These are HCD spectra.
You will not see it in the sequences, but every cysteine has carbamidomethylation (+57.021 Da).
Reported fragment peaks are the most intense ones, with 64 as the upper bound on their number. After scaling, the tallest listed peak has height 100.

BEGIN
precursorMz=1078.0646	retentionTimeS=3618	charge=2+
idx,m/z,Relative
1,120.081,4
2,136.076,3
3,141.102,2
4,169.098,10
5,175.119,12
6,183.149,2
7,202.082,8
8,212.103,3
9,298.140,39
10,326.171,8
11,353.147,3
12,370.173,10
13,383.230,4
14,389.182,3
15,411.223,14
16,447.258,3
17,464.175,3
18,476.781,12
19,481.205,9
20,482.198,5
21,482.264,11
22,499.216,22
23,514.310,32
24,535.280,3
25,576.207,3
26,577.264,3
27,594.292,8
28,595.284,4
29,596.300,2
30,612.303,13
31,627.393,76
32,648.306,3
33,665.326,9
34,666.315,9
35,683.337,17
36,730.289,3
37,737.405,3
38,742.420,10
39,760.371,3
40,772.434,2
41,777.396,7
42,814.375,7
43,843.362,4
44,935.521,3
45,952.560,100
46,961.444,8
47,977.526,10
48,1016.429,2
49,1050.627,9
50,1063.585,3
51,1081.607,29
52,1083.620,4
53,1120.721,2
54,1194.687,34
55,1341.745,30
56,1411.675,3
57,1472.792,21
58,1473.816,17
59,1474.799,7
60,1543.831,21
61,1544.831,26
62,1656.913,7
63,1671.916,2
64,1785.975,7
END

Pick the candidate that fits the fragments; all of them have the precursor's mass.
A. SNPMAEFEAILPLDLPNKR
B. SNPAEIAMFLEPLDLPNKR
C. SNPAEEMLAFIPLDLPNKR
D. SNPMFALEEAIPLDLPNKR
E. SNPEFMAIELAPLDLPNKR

It is B, SNPAEIAMFLEPLDLPNKR.

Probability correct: 99%
Peak labels:
* 175.119 = y1
* 514.310 = y4
* 627.393 = y5
* 742.420 = y6
* 952.560 = y8
* 1081.607 = y9
* 1194.687 = y10
* 1341.745 = y11
* 1472.792 = y12
* 1543.831 = y13
* 1656.913 = y14
* 1785.975 = y15
* 977.526 = y17 2+
* 202.082 = b2
* 370.173 = b4
* 499.216 = b5
* 612.303 = b6
* 683.337 = b7
* 814.375 = b8
* 961.444 = b9
* 935.521 = y8-NH3
* 1063.585 = y9-H2O
* 353.147 = b4-NH3
* 481.205 = b5-H2O
* 594.292 = b6-H2O
* 665.326 = b7-H2O
* 666.315 = b7-NH3
* 141.102 = internal PA-CO
* 169.098 = internal PA
* 212.103 = internal NP
* 298.140 = internal PAE
* 326.171 = internal PLD
* 411.223 = internal PAEI
* 482.264 = internal PAEIA
* 120.081 = imm F
* 1544.831 = y13 isotope